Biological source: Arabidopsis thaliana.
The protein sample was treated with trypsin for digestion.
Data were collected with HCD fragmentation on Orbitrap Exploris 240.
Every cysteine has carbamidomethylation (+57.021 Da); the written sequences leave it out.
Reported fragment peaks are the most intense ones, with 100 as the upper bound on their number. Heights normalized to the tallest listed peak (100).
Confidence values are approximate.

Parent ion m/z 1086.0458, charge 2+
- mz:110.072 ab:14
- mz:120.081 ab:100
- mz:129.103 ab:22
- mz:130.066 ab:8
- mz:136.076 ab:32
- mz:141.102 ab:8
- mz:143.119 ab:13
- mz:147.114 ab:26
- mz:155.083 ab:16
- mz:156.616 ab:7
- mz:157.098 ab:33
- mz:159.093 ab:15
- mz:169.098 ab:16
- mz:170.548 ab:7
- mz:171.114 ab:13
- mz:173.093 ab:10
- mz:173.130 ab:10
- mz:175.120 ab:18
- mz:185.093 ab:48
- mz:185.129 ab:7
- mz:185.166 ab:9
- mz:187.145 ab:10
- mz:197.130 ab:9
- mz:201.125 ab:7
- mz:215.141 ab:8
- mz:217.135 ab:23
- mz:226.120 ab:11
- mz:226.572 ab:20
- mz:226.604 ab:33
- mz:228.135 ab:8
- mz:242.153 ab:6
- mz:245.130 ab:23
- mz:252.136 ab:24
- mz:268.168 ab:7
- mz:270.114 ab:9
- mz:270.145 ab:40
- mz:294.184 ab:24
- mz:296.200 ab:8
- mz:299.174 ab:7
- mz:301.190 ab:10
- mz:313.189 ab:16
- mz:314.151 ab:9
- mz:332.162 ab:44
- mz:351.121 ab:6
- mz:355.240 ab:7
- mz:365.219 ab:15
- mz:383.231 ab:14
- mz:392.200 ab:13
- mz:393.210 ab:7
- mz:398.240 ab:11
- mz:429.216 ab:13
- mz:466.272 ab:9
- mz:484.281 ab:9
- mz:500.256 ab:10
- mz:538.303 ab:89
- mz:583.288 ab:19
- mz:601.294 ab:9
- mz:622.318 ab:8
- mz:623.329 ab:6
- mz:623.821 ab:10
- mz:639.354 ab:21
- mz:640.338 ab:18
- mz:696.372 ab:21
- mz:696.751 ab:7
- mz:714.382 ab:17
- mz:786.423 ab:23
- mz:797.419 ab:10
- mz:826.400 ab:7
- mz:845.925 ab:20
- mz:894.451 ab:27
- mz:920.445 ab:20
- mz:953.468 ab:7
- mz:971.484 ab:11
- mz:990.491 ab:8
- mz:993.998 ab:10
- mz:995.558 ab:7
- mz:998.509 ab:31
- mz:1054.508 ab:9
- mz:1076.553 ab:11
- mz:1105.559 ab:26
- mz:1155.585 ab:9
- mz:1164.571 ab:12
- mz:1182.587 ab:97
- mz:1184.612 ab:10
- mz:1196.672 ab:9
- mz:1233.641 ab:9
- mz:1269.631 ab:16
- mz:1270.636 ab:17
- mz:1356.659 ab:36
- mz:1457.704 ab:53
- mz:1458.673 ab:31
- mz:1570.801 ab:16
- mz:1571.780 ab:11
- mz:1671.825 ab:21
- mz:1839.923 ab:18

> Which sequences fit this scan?
SPFPATITSSPSPDFTPFFK (prob. 0.99)

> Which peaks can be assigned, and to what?
120.08: imm. F; 129.10: y1-H2O+; 141.10: internal PA-CO; 147.11: y1+; 155.08: internal AT-H2O; 157.10: a2+; 169.10: internal PA; 173.09: internal AT; 185.09: b2+; 187.15: internal TI-CO; 197.13: internal TI-H2O; 215.14: internal TI; 217.14: internal PF-CO; 245.13: internal PF; 252.14: internal PAT-H2O; 270.15: internal PAT; 294.18: y2+; 314.15: b3-H2O+; 332.16: b3+; 383.23: internal PATI; 392.20: internal PFF; 429.22: b4+; 484.28: internal PATIT; 500.26: b5+; 538.30: y4+; 583.29: b6-H2O+; 601.29: b6+; 622.32: y5-NH3+; 639.35: y5+; 696.37: b7-H2O+; 714.38: b7+; 786.42: y6+; 797.42: b8-H2O+; 971.48: b10-H2O+; 994.00: y18++; 998.51: y8+; 1155.59: b12-H2O+; 1164.57: y10-H2O+; 1182.59: y10+; 1269.63: y11+; 1270.64: b13+; 1356.66: y12+; 1457.70: y13+; 1570.80: y14+; 1671.83: y15+; 1839.92: y17+

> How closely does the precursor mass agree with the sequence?
A theoretical m/z of 1086.0384 puts the error at +6.8 ppm.

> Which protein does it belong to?
GCN5-related N-acetyltransferase 8 (GNAT8, Q9ZV06), residues 92 to 111.

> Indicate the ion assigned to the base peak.
m/z 120.081 is assigned as imm. F, that is, the immonium ion of phenylalanine.